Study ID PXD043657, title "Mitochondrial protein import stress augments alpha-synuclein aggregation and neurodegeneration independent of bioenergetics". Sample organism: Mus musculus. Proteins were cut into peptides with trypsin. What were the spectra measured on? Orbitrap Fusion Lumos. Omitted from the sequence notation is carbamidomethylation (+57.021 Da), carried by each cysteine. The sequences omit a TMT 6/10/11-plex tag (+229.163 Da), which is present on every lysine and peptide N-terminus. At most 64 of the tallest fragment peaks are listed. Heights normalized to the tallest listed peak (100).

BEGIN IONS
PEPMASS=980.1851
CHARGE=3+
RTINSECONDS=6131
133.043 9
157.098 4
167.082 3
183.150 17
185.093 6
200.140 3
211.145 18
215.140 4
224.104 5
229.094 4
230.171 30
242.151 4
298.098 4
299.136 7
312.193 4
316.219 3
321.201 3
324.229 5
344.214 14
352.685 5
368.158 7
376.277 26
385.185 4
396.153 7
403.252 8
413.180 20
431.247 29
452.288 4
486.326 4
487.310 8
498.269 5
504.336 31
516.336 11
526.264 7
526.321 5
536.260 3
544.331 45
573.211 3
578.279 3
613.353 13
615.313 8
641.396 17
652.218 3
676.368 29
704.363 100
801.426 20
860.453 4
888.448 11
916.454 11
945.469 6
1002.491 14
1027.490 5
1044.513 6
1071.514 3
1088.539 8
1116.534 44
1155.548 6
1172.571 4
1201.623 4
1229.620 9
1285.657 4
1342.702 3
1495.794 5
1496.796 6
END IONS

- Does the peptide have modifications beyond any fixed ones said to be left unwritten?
  The answer is no.

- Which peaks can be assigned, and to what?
  376.277 is y1, 504.336 is y2, 641.396 is y3, 321.201 is y3++, 916.454 is y5, 1044.513 is y6, 1172.571 is y7, 1285.657 is y8, 1495.794 is y10, 344.214 is b1, 431.247 is b2, 544.331 is b3, 704.363 is b4, 888.448 is b6, 945.469 is b7, 1002.491 is b8, 1116.534 is b9, 1229.620 is b10, 1342.702 is b11, 486.326 is y2-H2O, 487.310 is y2-NH3, 1027.490 is y6-NH3, 1155.548 is y7-NH3, 578.279 is y7-NH3++, 526.321 is b3-H2O, 316.219 is a1, 403.252 is a2, 516.336 is a3, 676.368 is a4, 860.453 is a6, 1088.539 is a9, 1201.623 is a10, 157.098 is internal PS-CO, 167.082 is internal PS-H2O, 183.150 is internal PL-CO, 185.093 is internal PS, 211.145 is internal PL, 215.140 is internal LT, 229.094 is internal GGN, 242.151 is internal LQ, 298.098 is internal CH, 299.136 is internal PSGG, 312.193 is internal LTP, 324.229 is internal PLL, 413.180 is internal PSGGN, 452.288 is internal PLLQ, 526.264 is internal PSGGNI, 133.043 is C(cam) immonium, 230.171 is tag ion, 1496.796 is y10 iso1

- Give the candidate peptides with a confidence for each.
  NSLCPSGGNILTPLLQQDCHQK - near certain

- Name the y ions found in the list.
  y1, y2, y3, y5, y6, y7, y8 and y10.